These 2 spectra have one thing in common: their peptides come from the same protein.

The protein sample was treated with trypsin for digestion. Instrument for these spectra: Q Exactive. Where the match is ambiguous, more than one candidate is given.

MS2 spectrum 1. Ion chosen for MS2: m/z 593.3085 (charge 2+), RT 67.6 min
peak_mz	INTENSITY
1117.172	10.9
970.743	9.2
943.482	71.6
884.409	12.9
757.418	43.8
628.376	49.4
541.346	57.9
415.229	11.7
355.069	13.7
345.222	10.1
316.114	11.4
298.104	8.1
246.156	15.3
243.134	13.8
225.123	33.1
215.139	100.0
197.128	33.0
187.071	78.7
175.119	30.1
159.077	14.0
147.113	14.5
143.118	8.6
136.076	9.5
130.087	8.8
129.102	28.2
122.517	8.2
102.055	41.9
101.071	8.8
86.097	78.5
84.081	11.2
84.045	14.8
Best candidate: ELGEESPVVAR
Certainty: near certain
Ions assigned: 84.045 is imm. E-H2O | 86.097 is imm. L/I | 102.055 is a_1 | 159.077 is int(GE-CO) | 175.119 is y_1 | 187.071 is int(GE) | 197.128 is int(PV) | 215.139 is a_2 | 225.123 is b_2-H2O | 243.134 is b_2 | 246.156 is y_2 | 298.104 is int(GEE-H2O) | 316.114 is int(GEE) | 345.222 is y_3 | 541.346 is y_5 | 628.376 is y_6 | 757.418 is y_7 | 943.482 is y_9

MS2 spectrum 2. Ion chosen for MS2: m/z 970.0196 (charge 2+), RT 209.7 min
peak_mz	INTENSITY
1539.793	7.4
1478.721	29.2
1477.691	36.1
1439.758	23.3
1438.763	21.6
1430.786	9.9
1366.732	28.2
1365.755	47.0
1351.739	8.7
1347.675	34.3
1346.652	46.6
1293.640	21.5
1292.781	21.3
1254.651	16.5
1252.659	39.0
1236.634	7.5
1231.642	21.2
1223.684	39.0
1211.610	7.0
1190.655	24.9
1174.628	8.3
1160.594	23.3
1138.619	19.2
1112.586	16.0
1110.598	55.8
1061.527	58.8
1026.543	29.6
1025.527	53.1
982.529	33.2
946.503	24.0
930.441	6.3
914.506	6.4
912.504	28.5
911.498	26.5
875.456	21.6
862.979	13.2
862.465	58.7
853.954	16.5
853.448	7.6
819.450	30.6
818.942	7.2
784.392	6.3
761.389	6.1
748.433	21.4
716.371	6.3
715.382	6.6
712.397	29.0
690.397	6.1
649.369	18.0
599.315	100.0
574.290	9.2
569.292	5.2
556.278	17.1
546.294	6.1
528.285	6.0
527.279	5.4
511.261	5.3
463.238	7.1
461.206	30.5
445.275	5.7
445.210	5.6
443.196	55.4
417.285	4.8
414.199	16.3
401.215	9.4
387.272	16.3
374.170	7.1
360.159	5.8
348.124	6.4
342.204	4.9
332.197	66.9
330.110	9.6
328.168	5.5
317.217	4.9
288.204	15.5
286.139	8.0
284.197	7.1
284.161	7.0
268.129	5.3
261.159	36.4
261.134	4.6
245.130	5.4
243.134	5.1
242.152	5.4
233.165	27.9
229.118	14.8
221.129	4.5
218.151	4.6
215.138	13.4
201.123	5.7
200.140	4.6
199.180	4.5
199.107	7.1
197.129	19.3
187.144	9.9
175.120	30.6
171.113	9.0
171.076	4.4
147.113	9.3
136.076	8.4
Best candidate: IDMTILNLYPFEATVAK
Certainty: near certain
Ions assigned: 136.076 is imm. Y | 147.113 is y_1 | 200.140 is y_2-H2O | 201.123 is a_2 | 218.151 is y_2 | 229.118 is b_2 | 317.217 is y_3 | 330.110 is int(DMT-H2O) | 348.124 is int(DMT) | 360.159 is b_3 | 374.170 is int(PFE) | 443.196 is b_4-H2O | 445.210 is int(PFEA) | 461.206 is b_4 | 546.294 is a_5 | 556.278 is b_5-H2O | 574.290 is b_5 | 784.392 is b_7-NH3 | 862.465 is y_8 | 914.506 is b_8 | 1025.527 is y_9 | 1138.619 is y_10 | 1174.628 is b_10 | 1252.659 is y_11 | 1365.755 is y_12

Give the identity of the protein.
Probable bifunctional purine synthesis protein (THAPSDRAFT_28330, B8C300, Thalassiosira pseudonana).

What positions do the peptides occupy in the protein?
IDMTILNLYPFEATVAK (111-127), ELGEESPVVAR (208-218).

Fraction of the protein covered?
28 of the 616 residues, or 5%.